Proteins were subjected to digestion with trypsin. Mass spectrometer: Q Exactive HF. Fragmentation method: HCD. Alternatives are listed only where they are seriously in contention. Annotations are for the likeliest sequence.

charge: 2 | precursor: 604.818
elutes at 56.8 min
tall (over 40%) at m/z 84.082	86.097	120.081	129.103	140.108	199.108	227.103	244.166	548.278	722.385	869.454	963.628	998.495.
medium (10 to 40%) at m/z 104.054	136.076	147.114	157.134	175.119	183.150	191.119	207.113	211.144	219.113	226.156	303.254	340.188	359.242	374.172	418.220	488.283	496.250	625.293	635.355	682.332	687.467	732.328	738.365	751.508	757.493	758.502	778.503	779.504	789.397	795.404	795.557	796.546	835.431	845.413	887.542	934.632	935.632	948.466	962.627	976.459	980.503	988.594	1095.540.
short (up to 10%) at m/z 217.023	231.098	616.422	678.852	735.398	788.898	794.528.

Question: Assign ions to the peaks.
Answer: 175.119 -> y1 | 359.242 -> y2 | 488.283 -> y3 | 635.355 -> y4 | 722.385 -> y5 | 869.454 -> y6 | 998.495 -> y7 | 1095.540 -> y8 | 548.278 -> y8 2+ | 211.144 -> b2 | 340.188 -> b3 | 183.150 -> a2 | 374.172 -> internal-PEF | 86.097 -> imm. L/I | 120.081 -> imm. F

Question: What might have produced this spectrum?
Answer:
- LPEFSFEK(prop)R (confidence 90%)

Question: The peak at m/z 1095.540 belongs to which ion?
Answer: That peak, m/z 1095.540, is y8: the last 8 residues (PEFSFEKR), charge 1+.

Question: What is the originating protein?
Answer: Endoplasmic reticulum junction formation protein lunapark (LNPK, Q9C0E8), residues 317 to 325.